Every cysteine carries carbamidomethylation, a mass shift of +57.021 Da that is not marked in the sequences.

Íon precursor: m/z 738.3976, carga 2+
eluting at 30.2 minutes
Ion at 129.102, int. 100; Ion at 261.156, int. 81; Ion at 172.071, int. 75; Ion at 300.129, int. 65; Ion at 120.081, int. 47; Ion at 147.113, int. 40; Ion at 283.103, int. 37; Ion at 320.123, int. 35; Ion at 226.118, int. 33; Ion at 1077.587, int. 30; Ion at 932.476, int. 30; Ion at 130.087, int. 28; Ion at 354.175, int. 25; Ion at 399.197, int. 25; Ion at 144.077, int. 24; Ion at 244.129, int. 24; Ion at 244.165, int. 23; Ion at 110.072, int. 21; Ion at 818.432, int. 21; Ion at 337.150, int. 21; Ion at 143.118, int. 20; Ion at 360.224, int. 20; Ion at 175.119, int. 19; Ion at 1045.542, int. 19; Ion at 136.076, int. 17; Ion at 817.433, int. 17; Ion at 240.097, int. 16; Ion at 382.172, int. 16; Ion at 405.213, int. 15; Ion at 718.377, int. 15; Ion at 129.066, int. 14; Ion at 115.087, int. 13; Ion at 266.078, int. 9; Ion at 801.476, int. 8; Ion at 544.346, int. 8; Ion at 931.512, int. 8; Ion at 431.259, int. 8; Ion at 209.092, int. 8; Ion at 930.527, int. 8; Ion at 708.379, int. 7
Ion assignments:
  147.11 y1 +K
  261.16 y2 +N
  360.22 y3 +V
  431.26 y4 +A
  544.35 y5 +L
  801.48 y7 +KE
  930.53 y8 +E
  1077.59 y9 +F
  172.07 b1 +[Carbamyl]-Q
  300.13 b2 +Q
  399.20 b3 +V
  1045.54 b8
  129.10 y1-H2O
  130.09 y1-NH3
  244.13 y2-NH3
  283.10 b2-NH3
  382.17 b3-NH3
  144.08 a1
  405.21 int FEK
  120.08 imm. F
ID: [Carbamyl]-QQVFEKELAVNK
Estimated probability: 99%
Not ruled out: n/a
Mods: carbamylation on the N-terminus
Calculated monoisotopic mass: 1474.7780 Da
Precursor error: +1.8 ppm
Protein: Spectrin alpha chain, erythrocytic 1 (SPTA1, P02549)
Location: 623-634
Species: Homo sapiens
Neutral mass: 1474.781 Da
Residues whose order the peaks leave open: K6-E7

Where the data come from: The sample comes from Homo sapiens. Sample conditions: material: lung tissue; clinical group: adjacent non-tumor lung; method: label-free LC-MS/MS, Q Exactive, basic reversed-phase fractionation; fraction: bRPLC fraction 09. The peptides result from digestion with trypsin. How were the ions fragmented? By HCD.